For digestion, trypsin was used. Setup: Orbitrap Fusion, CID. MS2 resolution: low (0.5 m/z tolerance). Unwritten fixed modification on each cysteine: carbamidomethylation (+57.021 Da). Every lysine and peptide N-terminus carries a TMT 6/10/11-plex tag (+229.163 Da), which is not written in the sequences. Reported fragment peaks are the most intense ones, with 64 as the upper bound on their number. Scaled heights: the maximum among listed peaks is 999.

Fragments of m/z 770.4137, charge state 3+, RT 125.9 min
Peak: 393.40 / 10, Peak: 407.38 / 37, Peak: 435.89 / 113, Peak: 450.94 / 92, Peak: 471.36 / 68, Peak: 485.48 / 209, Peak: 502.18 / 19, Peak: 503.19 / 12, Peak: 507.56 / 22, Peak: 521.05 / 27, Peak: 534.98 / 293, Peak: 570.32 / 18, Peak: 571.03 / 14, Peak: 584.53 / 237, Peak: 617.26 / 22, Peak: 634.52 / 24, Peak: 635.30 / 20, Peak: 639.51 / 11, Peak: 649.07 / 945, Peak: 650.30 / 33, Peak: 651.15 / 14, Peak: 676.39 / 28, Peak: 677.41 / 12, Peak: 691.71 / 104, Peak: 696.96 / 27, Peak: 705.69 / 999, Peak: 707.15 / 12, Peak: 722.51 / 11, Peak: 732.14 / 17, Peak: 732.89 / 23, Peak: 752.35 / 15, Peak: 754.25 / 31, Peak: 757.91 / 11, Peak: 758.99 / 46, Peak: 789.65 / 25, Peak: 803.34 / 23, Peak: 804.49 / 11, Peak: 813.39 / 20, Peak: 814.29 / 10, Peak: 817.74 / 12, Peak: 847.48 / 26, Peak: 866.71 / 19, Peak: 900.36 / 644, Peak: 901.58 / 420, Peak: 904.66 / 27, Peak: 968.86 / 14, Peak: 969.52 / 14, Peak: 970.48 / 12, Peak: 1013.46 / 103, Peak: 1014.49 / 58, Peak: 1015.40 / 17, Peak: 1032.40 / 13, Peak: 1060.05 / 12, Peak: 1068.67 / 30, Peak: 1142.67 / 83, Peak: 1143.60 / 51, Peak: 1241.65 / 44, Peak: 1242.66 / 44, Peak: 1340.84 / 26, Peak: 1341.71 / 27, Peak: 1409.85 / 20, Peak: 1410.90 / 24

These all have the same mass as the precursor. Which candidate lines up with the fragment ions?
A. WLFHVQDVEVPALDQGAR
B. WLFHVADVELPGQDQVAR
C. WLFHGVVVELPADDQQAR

(C)

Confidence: secure
Peak labels: 407.38 -> b4 2+; 435.89 -> b5 2+; 450.94 -> y8 2+; 485.48 -> b6 2+; 507.56 -> y9 2+; 534.98 -> b7 2+; 584.53 -> b8 2+; 617.26 -> y5; 649.07 -> b9 2+; 676.39 -> b3; 677.41 -> b3 iso1; 705.69 -> b10 2+; 789.65 -> b12 2+; 803.34 -> y7; 804.49 -> y7 iso1; 813.39 -> b4; 814.29 -> b4 iso1; 900.36 -> y8; 904.66 -> b14 2+; 1013.46 -> y9; 1014.49 -> y9 iso1; 1068.67 -> b7; 1142.67 -> y10; 1143.60 -> y10 iso1; 1241.65 -> y11; 1409.85 -> b10